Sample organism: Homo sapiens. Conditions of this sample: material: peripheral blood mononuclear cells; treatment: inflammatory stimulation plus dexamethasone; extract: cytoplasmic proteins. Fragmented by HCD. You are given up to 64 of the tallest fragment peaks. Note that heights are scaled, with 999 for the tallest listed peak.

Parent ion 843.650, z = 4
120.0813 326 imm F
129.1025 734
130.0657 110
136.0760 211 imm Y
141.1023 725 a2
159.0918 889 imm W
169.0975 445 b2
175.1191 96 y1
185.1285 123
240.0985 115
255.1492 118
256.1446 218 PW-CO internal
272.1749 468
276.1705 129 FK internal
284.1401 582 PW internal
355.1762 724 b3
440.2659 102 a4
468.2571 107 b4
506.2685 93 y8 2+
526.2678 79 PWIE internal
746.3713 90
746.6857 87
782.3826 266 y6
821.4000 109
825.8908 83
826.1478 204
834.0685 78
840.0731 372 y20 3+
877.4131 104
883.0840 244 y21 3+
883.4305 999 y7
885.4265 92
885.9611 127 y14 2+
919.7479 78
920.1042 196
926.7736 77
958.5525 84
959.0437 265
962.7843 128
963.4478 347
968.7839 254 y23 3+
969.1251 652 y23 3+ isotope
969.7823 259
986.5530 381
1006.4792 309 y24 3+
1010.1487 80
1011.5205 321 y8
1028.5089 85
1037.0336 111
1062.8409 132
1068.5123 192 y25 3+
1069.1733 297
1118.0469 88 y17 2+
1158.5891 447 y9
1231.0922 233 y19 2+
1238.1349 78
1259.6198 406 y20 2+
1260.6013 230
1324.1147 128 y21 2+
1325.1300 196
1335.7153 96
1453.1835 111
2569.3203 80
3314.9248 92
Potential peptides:
1) APWIEQEGPEYWDRNTQIFKTNTQTYR (0.90)
Molecular formula: C152H219N41O47 | Bonds covered: 13 of 26 | Order not shown by the fragments: A1-P2, E5-Q6, P9-E10, Y11-D13, R14-I18, N22-Y26